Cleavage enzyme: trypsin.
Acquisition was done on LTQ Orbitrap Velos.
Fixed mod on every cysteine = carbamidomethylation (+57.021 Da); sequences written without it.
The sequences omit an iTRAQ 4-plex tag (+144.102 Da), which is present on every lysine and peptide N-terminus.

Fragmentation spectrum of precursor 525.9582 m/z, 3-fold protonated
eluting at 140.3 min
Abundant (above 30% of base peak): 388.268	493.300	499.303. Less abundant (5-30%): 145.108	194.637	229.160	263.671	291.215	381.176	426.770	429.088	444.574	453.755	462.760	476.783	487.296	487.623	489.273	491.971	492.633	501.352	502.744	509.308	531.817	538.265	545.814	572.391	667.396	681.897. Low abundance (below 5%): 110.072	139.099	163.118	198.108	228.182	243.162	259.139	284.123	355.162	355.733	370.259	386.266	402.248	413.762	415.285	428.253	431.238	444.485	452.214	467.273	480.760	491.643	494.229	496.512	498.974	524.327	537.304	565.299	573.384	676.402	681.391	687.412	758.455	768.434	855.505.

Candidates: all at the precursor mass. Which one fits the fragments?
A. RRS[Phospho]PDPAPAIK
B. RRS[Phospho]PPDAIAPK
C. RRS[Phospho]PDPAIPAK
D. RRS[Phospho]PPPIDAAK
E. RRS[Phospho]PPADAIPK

The answer is E. Counting the matched b and y ions gives 7 for A, 10 for B, 7 for C, 6 for D and 13 for E.

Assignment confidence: very strong
Peak labels: 388.268 -> y2 | 493.300 -> p-H3PO4(3+) | 476.783 -> y8(2+) | 453.755 -> b7-H3PO4(2+) | 502.744 -> b7(2+) | 291.215 -> y1 | 263.671 -> b3-H3PO4(2+) | 489.273 -> b8-H3PO4(2+) | 572.391 -> y4 | 194.637 -> y2(2+) | 381.176 -> PPAD internal | 545.814 -> b9-H3PO4(2+) | 538.265 -> b8(2+) | 501.352 -> y3 | 229.160 -> b2(2+) | 145.108 -> tag ion | 565.299 -> PPADAI internal | 284.123 -> PAD internal | 355.162 -> PADA internal | 370.259 -> y2-H2O | 452.214 -> PPADA internal | 428.253 -> y7(2+) | 494.229 -> b7-NH3(2+) | 687.412 -> y5 | 855.505 -> y7 | 758.455 -> y6